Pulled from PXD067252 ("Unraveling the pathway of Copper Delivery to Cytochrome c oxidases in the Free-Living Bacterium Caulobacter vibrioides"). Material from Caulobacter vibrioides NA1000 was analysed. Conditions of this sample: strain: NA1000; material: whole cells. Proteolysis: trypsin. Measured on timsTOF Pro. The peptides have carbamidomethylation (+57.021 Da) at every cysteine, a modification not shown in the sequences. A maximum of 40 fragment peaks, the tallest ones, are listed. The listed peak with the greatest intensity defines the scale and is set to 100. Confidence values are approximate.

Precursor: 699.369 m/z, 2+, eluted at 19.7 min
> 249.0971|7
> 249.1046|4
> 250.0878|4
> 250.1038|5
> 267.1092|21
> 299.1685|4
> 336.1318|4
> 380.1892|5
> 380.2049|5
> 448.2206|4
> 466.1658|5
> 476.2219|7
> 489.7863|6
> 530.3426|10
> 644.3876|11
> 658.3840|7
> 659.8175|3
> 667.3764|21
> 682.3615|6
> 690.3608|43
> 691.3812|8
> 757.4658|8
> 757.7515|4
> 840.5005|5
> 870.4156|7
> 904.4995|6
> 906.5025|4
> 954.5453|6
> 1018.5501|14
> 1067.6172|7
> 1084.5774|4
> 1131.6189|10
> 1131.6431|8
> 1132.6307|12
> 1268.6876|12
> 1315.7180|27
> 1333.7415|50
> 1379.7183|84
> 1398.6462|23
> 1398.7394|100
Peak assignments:
mz,ion
249.0971,b(2)-H2O
267.1092,b(2)
380.1892,b(3)
476.2219,b(4)-H2O
530.3426,y(4)
644.3876,y(5)
690.3608,precursor-H2O++
757.4658,y(6)
840.5005,y(7)-CH4SO
904.4995,y(7)
954.5453,y(8)-CH4SO
1018.5501,y(8)
1131.6189,y(9)
1132.6307,y(9) 13C
1268.6876,y(10)
Likeliest peptide: EHLNM(ox)LNNLKR - almost certain, 99%
Mods: oxidation on M5
Formula: C58H100N20O18S
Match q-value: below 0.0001
From protein: Sec translocon accessory complex subunit YajC (CCNA_02071, A0A0H3CB17)
Taxon: Caulobacter vibrioides
Residues the ladder does not order: N8-R11